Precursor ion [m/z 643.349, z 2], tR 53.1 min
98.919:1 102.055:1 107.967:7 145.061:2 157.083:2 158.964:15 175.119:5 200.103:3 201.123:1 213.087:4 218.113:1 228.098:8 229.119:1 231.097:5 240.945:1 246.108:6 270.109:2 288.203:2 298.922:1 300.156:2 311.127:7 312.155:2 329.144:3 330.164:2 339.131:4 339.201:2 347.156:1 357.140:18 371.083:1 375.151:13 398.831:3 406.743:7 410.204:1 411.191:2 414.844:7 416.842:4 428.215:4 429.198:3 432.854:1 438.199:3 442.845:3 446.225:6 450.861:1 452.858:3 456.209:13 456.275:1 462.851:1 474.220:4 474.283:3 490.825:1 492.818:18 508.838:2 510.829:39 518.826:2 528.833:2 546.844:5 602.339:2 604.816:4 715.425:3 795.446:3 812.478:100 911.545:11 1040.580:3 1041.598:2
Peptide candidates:
#1 SGTEVPLQWLR - very strong, 99%
Mods: none
Calculated mass: 1284.6826 Da
Bond coverage: 9 of 10
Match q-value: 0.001
Protein: E3 ubiquitin-protein ligase RNF31 (RNF31, Q96EP0)
Taxon: Homo sapiens
Order not shown by the fragments: S1-G2
Peak labels: {"102.055": "Imm-E", "145.061": "b2", "175.119": "y1", "201.123": "int(EV-CO)", "213.087": "int(TE-H2O)", "218.113": "a3", "228.098": "b3-H2O", "229.119": "int(EV)", "231.097": "int(TE)", "246.108": "b3", "288.203": "y2", "312.155": "int(TEV-H2O)", "330.164": "int(TEV)", "339.201": "int(PLQ)", "347.156": "a4", "357.140": "b4-H2O", "375.151": "b4", "406.743": "y6²⁺", "446.225": "a5", "456.209": "b5-H2O", "456.275": "y7²⁺", "474.220": "b5", "474.283": "y3", "602.339": "y4", "715.425": "y5", "795.446": "y6-NH3", "812.478": "y6", "911.545": "y7", "1040.580": "y8"}

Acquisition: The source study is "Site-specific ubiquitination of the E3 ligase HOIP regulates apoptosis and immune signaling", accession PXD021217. The biological material was derived from Homo sapiens. Sample details: strain: HEK293T; material: cells; extract: GST-linear TUBE pulldown, in-gel tryptic digest. The digesting enzyme was trypsin. The instrument in this experiment was Q Exactive; ions were fragmented by HCD.